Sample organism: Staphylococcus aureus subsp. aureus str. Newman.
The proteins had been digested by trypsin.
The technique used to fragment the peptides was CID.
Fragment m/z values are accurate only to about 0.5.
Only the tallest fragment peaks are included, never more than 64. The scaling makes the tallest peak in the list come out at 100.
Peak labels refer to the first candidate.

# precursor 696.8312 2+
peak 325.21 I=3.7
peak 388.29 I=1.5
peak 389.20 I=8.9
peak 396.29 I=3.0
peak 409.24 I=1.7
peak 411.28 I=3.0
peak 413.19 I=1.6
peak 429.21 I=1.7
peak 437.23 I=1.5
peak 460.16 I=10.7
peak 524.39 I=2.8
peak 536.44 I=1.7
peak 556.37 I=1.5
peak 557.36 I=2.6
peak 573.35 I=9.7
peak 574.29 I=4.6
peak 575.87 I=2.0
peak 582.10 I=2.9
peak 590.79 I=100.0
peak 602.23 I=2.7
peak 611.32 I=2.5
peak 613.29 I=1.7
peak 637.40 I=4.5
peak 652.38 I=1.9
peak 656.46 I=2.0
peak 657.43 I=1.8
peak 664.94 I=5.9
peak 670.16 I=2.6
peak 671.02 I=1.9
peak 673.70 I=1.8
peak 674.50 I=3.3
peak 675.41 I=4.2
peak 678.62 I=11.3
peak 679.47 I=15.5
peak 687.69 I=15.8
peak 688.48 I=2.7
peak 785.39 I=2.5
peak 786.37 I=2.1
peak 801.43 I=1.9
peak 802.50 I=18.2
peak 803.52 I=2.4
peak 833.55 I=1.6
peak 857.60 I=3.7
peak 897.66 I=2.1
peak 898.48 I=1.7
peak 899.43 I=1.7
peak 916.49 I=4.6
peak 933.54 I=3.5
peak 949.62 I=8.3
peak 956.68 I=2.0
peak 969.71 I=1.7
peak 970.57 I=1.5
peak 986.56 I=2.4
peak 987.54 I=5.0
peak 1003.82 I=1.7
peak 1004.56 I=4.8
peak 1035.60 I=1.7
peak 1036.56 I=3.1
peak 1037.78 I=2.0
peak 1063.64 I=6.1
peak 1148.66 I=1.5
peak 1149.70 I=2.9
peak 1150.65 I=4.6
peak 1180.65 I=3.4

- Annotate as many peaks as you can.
  389.20 y3 +GM[+15.9949]R[+10.0083], 460.16 y4 +A, 573.35 y5 +L, 802.50 y7 +TQ, 949.62 y8 +F, 1063.64 y9 +N, 1150.65 y10 +S, 575.87 y10^2+, 933.54 b9, 1004.56 b10 +A, 785.39 y7-17, 674.50 b7-18, 675.41 b7-17, 916.49 b9-17, 986.56 b10-18, 987.54 b10-17, 1180.65 a12, 687.69 parent-18^2+

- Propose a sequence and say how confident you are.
  GNASNFTQLAGM[+15.9949]R[+10.0083] [0.99]

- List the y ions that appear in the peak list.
  y3, y4, y5, y7, y8, y9 and y10.

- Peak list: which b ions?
  b9 and b10.

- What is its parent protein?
  DNA-directed RNA polymerase subunit beta' (rpoC, P0C1T4), residues 740 to 752; the same sequence is also encoded elsewhere (other genes: 1).

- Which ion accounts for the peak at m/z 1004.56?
  Ion: b10. m/z: 1004.56. Corresponds to the first 10 residues (GNASNFTQLA), charge 1+.